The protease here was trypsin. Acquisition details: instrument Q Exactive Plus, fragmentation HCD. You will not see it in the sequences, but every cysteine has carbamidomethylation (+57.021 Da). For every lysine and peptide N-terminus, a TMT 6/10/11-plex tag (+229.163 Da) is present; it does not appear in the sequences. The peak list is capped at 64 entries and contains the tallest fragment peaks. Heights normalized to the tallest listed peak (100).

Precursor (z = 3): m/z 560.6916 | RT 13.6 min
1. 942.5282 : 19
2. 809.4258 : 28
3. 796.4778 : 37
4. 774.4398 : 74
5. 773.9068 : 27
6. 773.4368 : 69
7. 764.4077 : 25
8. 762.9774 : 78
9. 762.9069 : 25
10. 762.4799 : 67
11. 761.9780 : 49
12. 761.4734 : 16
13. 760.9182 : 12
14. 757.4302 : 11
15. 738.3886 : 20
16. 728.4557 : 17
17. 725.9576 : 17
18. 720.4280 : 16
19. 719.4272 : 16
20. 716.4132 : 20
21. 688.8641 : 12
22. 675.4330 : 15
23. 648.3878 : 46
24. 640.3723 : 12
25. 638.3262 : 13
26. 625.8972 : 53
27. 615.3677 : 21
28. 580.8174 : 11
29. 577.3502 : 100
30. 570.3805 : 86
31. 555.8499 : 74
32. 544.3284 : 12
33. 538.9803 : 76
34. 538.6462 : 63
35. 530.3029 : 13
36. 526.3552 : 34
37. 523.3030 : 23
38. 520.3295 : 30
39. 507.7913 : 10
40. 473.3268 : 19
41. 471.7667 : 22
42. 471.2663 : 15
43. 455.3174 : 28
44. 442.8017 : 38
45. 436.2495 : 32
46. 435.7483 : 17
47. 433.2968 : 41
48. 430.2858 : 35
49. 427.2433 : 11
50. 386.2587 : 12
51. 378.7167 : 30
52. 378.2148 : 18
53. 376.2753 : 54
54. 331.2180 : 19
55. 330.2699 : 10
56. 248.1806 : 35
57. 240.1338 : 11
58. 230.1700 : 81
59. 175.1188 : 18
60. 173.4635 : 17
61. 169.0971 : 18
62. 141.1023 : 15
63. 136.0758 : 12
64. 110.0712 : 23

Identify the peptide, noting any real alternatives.
  TVPKPEPPK	99%

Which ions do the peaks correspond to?
| m/z | ion |
|---|---|
| 230.1700 | tag ion |
| 331.2180 | b1 |
| 376.2753 | y1 |
| 430.2858 | b2 |
| 442.8017 | b4++ |
| 455.3174 | y2-H2O |
| 473.3268 | y2 |
| 555.8499 | b6++ |
| 570.3805 | y3 |
| 625.8972 | y7++ |
| 675.4330 | y8++ |
| 796.4778 | y5 |

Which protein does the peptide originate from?
MICOS complex subunit MIC60 (CTHT_0073820, G0SHY5, Chaetomium thermophilum), residues 258 to 266.

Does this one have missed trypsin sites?
No missed cleavages.